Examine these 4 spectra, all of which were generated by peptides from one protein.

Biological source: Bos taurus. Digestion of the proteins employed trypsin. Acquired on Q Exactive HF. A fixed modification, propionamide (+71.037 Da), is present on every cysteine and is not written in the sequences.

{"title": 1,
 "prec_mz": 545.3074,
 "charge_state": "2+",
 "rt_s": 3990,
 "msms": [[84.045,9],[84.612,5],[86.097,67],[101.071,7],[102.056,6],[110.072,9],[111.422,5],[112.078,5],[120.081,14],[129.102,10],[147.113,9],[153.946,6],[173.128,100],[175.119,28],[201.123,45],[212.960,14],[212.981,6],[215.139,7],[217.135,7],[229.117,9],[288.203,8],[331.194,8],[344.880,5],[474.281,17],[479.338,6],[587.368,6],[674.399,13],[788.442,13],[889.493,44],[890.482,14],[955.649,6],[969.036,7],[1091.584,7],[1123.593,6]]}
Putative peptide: SITNSIWIR
Confidence: 99%
Fragment assignments:
  86.097 L/I immonium
  173.128 a2
  175.119 y1
  201.123 b2
  215.139 int IT
  288.203 y2
  474.281 y3
  587.368 y4
  674.399 y5
  788.442 y6
  889.493 y7

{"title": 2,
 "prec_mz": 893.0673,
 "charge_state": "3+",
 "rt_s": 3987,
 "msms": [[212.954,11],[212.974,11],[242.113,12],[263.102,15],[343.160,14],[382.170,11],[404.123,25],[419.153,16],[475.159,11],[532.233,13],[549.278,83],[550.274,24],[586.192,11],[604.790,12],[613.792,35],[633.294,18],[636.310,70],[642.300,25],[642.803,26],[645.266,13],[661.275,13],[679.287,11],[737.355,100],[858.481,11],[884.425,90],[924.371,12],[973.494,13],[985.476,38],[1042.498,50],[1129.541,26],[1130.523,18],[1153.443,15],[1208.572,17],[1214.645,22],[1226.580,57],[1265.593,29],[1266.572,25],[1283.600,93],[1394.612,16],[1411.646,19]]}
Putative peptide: FDSSLEACGGDLQGPSGTFTSPNYR
Confidence: 99%
Fragment assignments:
  242.113 int GPS
  263.102 b2
  343.160 int GGDL
  404.123 int CGGD
  419.153 b4-18
  532.233 b5-18
  549.278 y4
  604.790 y11-18^2
  613.792 y11^2
  633.294 y12-18^2
  636.310 y5
  642.300 y12^2
  642.803 y12^2 M+1
  661.275 b6-18
  679.287 b6
  737.355 y6
  884.425 y7
  924.371 b8
  985.476 y8
  1042.498 y9
  1129.541 y10
  1153.443 b11
  1208.572 y11-18
  1226.580 y11
  1265.593 y12-18
  1266.572 y12-17
  1283.600 y12
  1411.646 y13

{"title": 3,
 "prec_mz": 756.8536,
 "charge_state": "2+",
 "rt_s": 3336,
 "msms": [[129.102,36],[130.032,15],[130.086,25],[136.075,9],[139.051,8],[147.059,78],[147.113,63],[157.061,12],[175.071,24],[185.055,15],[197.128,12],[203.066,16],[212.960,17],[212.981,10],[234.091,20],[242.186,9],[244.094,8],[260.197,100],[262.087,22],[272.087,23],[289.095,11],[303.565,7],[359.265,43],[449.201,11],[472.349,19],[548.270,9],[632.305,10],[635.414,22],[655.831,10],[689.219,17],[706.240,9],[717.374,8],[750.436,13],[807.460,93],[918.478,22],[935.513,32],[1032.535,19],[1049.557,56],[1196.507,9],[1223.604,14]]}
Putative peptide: DSSCNQGDYLVLK
Confidence: 99%
Fragment assignments:
  129.102 y1-18
  130.086 y1-17
  136.075 Y immonium
  147.113 y1
  175.071 a2
  185.055 b2-18
  203.066 b2
  234.091 int SC-28
  242.186 y2-18
  260.197 y2
  262.087 int SC
  272.087 b3-18
  289.095 int CN
  359.265 y3
  449.201 int GDYL
  472.349 y4
  635.414 y5
  655.831 y11^2
  689.219 b6-17
  706.240 b6
  750.436 y6
  807.460 y7
  918.478 y8-17
  935.513 y8
  1032.535 y9-17
  1049.557 y9
  1223.604 y10

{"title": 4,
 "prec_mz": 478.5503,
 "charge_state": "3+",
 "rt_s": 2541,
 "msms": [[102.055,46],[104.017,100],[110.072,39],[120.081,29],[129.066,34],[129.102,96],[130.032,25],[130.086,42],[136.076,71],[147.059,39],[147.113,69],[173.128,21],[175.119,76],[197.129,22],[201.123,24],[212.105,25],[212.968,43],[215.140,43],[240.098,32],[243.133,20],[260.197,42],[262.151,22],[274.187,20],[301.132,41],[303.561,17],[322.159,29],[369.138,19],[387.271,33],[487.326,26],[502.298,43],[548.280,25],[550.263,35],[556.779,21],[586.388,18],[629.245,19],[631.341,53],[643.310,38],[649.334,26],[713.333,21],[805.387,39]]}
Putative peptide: CM[+15.9949]HGICEDLVR
Confidence: 99%
Fragment assignments:
  102.055 E immonium
  110.072 H immonium
  147.059 a1
  175.119 y1
  274.187 y2
  387.271 y3
  502.298 y4
  556.779 y9^2
  631.341 y5
  805.387 y6

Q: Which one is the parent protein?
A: Cubilin (CUBN, F1MKV7).